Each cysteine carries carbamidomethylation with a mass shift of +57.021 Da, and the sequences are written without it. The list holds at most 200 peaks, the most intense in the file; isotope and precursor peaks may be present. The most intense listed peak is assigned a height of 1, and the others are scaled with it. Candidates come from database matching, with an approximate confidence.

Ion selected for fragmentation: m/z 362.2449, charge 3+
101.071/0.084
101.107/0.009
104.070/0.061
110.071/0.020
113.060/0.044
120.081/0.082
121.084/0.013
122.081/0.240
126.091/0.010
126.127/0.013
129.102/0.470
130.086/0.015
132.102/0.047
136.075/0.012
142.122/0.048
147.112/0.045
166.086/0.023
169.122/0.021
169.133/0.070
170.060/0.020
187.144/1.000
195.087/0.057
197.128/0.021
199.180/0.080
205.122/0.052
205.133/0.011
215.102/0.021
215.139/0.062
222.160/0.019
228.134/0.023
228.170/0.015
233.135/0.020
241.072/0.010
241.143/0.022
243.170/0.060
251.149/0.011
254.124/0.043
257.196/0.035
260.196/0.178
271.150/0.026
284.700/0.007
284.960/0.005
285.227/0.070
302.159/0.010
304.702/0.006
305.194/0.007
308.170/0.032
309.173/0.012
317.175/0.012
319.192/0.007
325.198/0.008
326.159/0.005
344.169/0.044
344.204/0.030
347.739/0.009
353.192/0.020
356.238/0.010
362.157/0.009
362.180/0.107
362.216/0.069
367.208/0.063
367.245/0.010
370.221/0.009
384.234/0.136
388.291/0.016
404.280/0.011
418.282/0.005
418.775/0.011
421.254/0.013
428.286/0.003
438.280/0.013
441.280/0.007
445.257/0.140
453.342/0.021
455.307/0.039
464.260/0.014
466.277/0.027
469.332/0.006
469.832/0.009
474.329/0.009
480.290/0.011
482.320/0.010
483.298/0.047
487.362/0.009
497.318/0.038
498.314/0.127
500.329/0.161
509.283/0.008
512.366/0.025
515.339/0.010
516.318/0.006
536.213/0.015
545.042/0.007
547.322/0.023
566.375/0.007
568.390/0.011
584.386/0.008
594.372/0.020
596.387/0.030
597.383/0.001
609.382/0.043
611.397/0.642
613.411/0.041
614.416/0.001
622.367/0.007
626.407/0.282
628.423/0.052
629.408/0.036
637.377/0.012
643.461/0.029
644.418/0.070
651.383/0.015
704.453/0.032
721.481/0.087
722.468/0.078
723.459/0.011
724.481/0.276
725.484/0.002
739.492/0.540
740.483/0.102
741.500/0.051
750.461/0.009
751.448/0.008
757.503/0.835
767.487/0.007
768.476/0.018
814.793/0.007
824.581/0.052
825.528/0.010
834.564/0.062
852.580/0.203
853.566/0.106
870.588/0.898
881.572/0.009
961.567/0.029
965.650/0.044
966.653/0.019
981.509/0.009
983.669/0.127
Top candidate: TLLNRVKKL
Conf.: very high
PTMs: none
Monoisotopic mass: 1083.7128 Da
Matched intensity: 40%
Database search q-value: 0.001
Protein match: Phosphatidylserine lipase ABHD16A (ABHD16A, O95870)
Protein positions: 195-203
Observed mass: 1083.713 Da
Stretches of unproven order: none
Peak identities: 101.107 (imm. K), 132.102 (y1), 187.144 (a2), 197.128 (b2-H2O), 215.139 (b2), 243.170 (y2-NH3), 260.196 (y2), 356.238 (parent-H2O 3+), 370.221 (internal NRV), 384.234 (internal LNR), 388.291 (y3), 487.362 (y4), 497.318 (internal LLNR), 498.314 (internal NRVK), 512.366 (internal RVKK), 643.461 (y5), 740.483 (y6-NH3), 757.503 (y6), 825.528 (b7), 853.566 (y7-NH3), 870.588 (y7), 983.669 (y8)

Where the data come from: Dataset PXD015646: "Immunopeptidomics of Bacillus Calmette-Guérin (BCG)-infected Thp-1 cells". Sample conditions: organism: Homo sapiens infected with Mycobacterium bovis BCG; strain: THP-1; material: macrophage-like cells (PMA-differentiated); treatment: infection with BCG-GFP; extract: HLA class I-bound peptides (W6/32 immunoprecipitation); fraction: pooled odd HPLC fractions. Data were acquired on peptides that had not been treated with a protease. Recorded on Orbitrap Fusion Lumos.